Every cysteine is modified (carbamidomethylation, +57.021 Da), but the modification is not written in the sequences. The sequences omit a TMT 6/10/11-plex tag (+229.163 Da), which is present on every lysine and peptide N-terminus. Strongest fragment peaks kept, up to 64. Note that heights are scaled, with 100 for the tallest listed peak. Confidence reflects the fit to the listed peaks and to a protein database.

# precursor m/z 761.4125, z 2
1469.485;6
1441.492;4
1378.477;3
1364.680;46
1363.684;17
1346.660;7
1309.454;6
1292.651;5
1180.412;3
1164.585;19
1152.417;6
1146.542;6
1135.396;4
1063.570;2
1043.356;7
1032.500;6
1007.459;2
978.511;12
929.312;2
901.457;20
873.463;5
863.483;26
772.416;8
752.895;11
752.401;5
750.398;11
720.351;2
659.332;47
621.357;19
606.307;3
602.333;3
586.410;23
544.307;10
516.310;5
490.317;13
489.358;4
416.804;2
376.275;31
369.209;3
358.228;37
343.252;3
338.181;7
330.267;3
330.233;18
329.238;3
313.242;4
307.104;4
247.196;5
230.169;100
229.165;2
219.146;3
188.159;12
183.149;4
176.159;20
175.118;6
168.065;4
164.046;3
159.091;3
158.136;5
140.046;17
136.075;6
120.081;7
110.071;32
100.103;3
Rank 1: QWDLEMNK - confident, 99%
Formula: C62[13C]8H110N14[15N]2O19S; Theoretical neutral mass: 1520.8063 Da; Precursor mass error: +2.7 ppm; Share of listed intensity explained: 57%; From protein: Uncharacterized protein (NEMVEDRAFT_v1g88221, A7RNI7); Taxon: Nematostella vectensis
Annotation: immonium W = 159.091, intact tag = 230.169, a1 = 330.233, b1 = 358.228, y1 = 376.275, y2 = 490.317, a2 = 516.310, b2 = 544.307, y3 = 621.357, b3 = 659.332, y4 = 750.398, precursor-H2O++ = 752.401, precursor-NH3++ = 752.895, b4 = 772.416, y5 = 863.483, a5 = 873.463, b5 = 901.457, y6 = 978.511, b6 = 1032.500, b7 = 1146.542, y7 = 1164.585

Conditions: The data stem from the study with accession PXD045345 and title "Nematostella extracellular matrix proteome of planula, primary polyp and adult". Organism: Nematostella vectensis. Experimental condition: material: decellularized mesoglea (extracellular matrix). The proteins were cleaved with trypsin. Measurements were performed with Q Exactive as the instrument.